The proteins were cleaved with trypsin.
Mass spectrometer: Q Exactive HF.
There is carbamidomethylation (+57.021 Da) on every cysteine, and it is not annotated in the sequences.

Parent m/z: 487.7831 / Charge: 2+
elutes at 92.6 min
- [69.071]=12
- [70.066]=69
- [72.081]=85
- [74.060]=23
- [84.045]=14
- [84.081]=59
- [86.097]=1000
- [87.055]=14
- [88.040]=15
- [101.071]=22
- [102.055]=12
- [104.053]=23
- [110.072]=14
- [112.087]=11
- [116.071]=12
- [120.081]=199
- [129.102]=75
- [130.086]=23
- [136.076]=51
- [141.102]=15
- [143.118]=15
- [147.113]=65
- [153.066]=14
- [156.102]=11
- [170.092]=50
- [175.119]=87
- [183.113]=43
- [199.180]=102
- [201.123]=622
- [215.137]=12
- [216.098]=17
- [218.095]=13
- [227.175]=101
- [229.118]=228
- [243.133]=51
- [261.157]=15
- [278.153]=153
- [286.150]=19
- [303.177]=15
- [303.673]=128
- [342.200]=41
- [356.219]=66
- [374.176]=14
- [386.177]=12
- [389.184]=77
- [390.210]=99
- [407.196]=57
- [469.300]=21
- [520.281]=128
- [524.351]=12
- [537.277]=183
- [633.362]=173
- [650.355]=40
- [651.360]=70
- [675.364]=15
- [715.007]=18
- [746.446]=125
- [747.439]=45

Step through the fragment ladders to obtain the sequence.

For the precursor at m/z 487.7831 in charge state 2+, the neutral mass is 973.552 Da.

y series, read from the C-terminus, starting from water plus a proton (19.018):
y1 147.113: +128.095 = K
y2 278.153: +131.040 = M
y3 407.196: +129.043 = E
y4 520.281: +113.085 = L/I
y5 633.362: +113.081 = L/I
y6 746.446: +113.084 = L/I
What remains between the final y ion and the whole peptide (MH+)? 228.11 = a gap consistent with D + L/I, or E + V, or M + P

b series | from N-terminus | start H+ (1.007):
b2 229.118: +228.111 = a gap consistent with D + L/I, or E + V, or M + P
b3 342.200: +113.082 = L/I

Putting the steps together: [gap 228.111]LLLEMK. This is not a full sequence. L stands for leucine or isoleucine, which have the same mass.

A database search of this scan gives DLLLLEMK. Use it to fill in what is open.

Gap 228.111 -> DL (228.111)
Peptide mass: 973.552 Da (calculated).

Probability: 99%
Peak assignments: immonium E-18 84.045, immonium K-17 84.081, immonium L/I 86.097, a1 88.040, immonium E 102.055, immonium M 104.053, y1-18 129.102, y1-17 130.086, y1 147.113, internal-LL-28 199.180, a2 201.123, internal-LE-28 215.137, internal-LL 227.175, b2 229.118, internal-LE 243.133, y2 278.153, b3 342.200, internal-LLE 356.219, internal-LEM 374.176, y3-18 389.184, y3 407.196, internal-LLLE 469.300, y4 520.281, y5 633.362, y6 746.446